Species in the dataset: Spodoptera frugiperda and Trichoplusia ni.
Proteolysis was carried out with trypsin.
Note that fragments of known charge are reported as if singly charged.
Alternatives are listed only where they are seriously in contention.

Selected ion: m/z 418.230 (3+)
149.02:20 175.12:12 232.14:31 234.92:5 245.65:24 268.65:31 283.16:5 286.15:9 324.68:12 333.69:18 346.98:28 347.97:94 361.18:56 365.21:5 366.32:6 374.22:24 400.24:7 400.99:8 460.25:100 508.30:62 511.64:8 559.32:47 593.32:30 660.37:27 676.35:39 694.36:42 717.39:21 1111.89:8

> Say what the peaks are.
y1 (175.12), y2 (232.14), y3 (361.18), y4 (460.25), y5 (559.32), y6 (660.37), y7 (717.39), b2 (286.15), b4(2+) (268.65), b5 (593.32), b6 (694.36), b6-18 (676.35)

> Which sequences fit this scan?
ERLHGTVVEGR (prob. 0.99)

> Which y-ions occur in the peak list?
y1, y2, y3, y4, y5, y6 and y7.

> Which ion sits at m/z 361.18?
Identity of m/z 361.18: y3 - the last 3 residues (EGR), charge 1+.

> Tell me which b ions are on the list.
b2, b4, b5 and b6.